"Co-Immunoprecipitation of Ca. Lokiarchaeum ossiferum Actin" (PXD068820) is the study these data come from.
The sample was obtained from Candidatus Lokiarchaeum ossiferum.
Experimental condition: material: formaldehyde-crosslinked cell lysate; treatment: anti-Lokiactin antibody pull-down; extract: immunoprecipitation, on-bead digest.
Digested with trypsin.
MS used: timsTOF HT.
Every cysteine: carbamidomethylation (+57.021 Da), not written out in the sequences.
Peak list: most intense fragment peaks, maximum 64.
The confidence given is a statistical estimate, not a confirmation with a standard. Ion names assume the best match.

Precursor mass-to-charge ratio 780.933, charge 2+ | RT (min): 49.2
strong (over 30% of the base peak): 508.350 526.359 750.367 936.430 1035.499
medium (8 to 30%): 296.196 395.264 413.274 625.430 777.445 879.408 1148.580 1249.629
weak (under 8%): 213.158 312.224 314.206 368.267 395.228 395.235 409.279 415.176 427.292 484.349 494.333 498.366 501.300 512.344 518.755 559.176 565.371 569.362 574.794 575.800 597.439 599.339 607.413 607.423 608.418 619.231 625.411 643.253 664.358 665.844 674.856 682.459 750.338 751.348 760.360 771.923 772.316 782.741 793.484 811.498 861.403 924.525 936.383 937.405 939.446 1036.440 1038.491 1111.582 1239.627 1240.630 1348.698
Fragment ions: b2 213.158; int(VTI-H2O) 296.196; b3 312.224; int(VTI) 314.206; y3 395.228; b4-H2O 395.264; b4 413.274; a5 498.366; b5-H2O 508.350; b5 526.359; y10++ 574.794; b6-H2O 607.413; b6 625.430; y12-H2O++ 665.844; y12++ 674.856; y6 750.367; parent-H2O++ 771.923; b8-H2O 793.484; b8 811.498; y7-H2O 861.403; y7 879.408; y8 936.430; y9 1035.499; y10 1148.580; y11 1249.629; y12 1348.698
Match: LVVTIVGEPEETFK
Estimated confidence: 99%
Modified residues: none
Chemical formula: C72H117N15O23
Calculated mass: 1559.8447 Da
Bonds covered: 8 of 13
Precursor neutral mass: 1559.851 Da
Order not shown by the fragments: L1-V2, P9-E11, T12-K14